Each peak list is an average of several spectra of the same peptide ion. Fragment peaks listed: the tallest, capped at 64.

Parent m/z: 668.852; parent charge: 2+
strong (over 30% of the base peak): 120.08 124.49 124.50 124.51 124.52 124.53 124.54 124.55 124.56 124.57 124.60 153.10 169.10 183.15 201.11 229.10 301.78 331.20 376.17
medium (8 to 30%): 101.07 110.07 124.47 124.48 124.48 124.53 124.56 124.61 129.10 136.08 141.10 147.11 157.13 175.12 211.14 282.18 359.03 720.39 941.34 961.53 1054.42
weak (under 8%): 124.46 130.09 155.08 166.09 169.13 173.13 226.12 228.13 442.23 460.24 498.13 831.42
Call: PMFLQFIEPSK - confident
Formula: C64H97N13O16S; Monoisotopic mass: 1335.6897 Da; Explained intensity: 23%; Protein match: Uridine kinase (udk, P0A8F4); Species: Escherichia coli
Assignments:
| m/z | ion |
|---|---|
| 201.11 | a2 |
| 229.10 | b2 |
| 120.08 | Imm-F |
| 331.20 | y3 |
| 376.17 | b3 |
| 147.11 | y1 |
| 129.10 | y1-H2O |
| 720.39 | y6 |
| 961.53 | y8 |
| 101.07 | Imm-Q |
| 442.23 | y4-H2O |
| 460.24 | y4 |
| 831.42 | y7-NH3 |
| 130.09 | y1-NH3 |

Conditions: This sample is of Escherichia coli origin. Spectra were acquired by HCD fragmentation.